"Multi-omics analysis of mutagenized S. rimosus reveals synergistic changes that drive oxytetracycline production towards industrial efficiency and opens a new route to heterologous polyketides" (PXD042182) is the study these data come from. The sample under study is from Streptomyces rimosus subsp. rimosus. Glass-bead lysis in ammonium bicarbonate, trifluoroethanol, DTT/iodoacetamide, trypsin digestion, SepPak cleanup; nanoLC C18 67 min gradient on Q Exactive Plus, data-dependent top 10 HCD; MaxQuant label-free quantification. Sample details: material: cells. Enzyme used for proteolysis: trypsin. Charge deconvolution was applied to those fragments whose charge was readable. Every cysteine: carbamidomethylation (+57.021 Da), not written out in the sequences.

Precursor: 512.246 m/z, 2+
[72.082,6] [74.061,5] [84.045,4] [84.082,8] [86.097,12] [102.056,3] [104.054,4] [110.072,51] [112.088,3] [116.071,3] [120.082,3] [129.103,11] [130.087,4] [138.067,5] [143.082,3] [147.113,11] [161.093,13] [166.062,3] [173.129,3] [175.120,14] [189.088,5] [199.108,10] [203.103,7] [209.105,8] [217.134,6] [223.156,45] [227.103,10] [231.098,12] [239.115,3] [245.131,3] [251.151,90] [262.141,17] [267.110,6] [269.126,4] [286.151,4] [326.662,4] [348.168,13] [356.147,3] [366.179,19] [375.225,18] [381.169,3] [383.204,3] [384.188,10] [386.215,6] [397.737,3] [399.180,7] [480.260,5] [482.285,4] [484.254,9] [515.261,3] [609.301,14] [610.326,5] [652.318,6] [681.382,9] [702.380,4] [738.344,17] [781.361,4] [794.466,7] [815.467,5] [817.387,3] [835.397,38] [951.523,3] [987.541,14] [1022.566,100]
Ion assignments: 175.120 [y1]; 480.260 [y4]; 609.301 [y5]; 738.344 [y6]; 835.397 [y7]; 189.088 [b2]; 817.387 [y7-H2O]; 74.061 [a1]; 161.093 [a2]; 84.045 [immonium E-H2O]; 102.056 [immonium E]; 112.088 [immonium R-NH3]
What it could be:
1. TSPEEYAAR 90%
Modifications: none | Elemental formula: C43H66N12O17 | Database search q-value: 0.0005 | Species: Streptomyces rimosus | Order not fixed by the main ion series: T1-S2, Y6-A8